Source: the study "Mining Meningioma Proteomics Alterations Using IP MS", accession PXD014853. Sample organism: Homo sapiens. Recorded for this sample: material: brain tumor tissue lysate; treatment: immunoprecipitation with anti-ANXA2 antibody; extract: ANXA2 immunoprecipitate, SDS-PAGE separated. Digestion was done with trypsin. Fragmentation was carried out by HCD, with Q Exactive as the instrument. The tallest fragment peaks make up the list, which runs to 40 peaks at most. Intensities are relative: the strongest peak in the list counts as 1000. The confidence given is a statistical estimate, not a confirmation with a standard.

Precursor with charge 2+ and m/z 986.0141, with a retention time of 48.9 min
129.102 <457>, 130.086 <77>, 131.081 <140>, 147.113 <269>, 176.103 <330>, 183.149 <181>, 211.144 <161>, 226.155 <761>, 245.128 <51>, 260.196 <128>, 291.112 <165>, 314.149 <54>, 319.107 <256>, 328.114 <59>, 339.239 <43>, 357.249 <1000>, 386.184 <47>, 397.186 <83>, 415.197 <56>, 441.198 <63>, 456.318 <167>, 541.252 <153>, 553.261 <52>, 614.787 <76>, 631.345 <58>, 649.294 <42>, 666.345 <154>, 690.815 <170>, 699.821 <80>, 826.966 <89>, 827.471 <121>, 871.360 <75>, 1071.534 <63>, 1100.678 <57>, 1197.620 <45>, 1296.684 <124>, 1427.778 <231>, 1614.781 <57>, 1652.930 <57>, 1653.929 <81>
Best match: [Carbamidomethyl]-TC[Carbamidomethyl]PKPDDLPFSTVVPLK
Match probability: 0.80
Other possibilities: something else (0.20)
Observed mass: 1970.014 Da
Ions assigned:
- y1-H2O+, 129.102
- y1-NH3+, 130.086
- a1+, 131.081
- y1+, 147.113
- int(LP-CO), 183.149
- int(LP), 211.144
- int(PK), 226.155
- int(PF), 245.128
- y2+, 260.196
- a2+, 291.112
- b2+, 319.107
- int(PDD), 328.114
- y3-H2O+, 339.239
- y3+, 357.249
- int(C[Carbamidomethyl]PK), 386.184
- int(PDDL), 441.198
- y4+, 456.318
- b9++, 541.252
- int(PKPDD), 553.261
- b10++, 614.787
- int(PFSTVV), 631.345
- b11-H2O++, 649.294
- int(PKPDDL), 666.345
- b12-H2O++, 699.821
- y15++, 826.966
- y15++ iso1, 827.471
- b7+, 871.360
- y10+, 1100.678
- y13+, 1427.778
- b14+, 1614.781
- y15+, 1652.930
- y15+ iso1, 1653.929